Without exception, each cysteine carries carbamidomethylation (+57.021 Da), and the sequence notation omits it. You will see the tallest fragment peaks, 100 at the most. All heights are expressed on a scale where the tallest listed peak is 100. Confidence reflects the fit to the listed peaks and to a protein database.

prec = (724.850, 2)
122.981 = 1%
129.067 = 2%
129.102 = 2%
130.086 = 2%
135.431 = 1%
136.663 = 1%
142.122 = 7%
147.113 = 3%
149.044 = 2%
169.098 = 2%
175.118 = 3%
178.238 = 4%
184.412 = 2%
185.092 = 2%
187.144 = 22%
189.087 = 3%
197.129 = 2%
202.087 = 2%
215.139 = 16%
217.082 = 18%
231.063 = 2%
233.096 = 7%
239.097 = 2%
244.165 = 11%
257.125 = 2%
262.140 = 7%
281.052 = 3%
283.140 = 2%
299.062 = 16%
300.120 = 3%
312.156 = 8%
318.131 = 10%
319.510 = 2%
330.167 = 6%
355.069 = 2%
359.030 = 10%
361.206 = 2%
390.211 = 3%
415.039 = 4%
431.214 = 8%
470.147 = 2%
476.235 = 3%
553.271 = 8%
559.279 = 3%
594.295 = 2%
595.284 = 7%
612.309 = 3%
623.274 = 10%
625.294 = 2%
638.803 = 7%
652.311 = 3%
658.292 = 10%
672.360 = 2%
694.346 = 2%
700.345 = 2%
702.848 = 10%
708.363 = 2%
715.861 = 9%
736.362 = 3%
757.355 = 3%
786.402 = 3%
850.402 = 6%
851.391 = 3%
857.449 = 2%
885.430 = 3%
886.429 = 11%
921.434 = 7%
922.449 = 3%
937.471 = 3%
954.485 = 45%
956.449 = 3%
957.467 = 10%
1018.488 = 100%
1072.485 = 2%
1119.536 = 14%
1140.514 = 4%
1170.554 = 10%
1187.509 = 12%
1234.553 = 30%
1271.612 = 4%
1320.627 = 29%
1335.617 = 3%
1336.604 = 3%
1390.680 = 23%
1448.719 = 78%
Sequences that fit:
1) ITDTPANIM[Oxidation]DVDK, 0.99
Mods: oxidation on M9
Molecular formula: C60H101N15O24S
Calculated mass: 1447.6865 Da
Explained intensity: 46%
Backbone bonds with an ion: 12 of 12
From protein: Probable aminopeptidase NPEPL1 isoform X1 (LOC113494458, A0A7E5VJU0)
Taxon: Trichoplusia ni
Observed mass: 1447.685 Da
Order not fixed by the main ion series: none
Peak annotations:
- y1, 147.113
- y2, 262.140
- y3, 361.206
- y4, 476.235
- y5, 623.274
- y6, 736.362
- y7, 850.402
- y8, 921.434
- y9, 1018.488
- y10, 1119.536
- y11, 1234.553
- y12, 1335.617
- b2, 215.139
- b3, 330.167
- b4, 431.214
- y1-H2O, 129.102
- y1-NH3, 130.086
- y6-CH4SO, 672.360
- y7-CH4SO, 786.402
- y9-CH4SO, 954.485
- y12-CH4SO, 1271.612
- b2-H2O, 197.129
- b3-H2O, 312.156
- b9-NH3, 956.449
- a2, 187.144
- internal PAN, 283.140
- internal TDT-H2O, 300.120
- internal TDT, 318.131

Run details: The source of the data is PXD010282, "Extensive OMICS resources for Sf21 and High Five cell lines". Organisms in this study: Spodoptera frugiperda and Trichoplusia ni. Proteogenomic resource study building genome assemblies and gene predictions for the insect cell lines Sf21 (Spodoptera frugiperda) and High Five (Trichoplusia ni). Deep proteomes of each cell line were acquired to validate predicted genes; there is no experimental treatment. Sample conditions: strain: High Five; material: cells; extract: tryptic peptides, high pH reversed-phase prefractionated; method: MaxQuant Andromeda peak list, HCD FTMS. Proteins were proteolysed with trypsin. Fragments with a clear isotope pattern were recalculated as singly charged ions.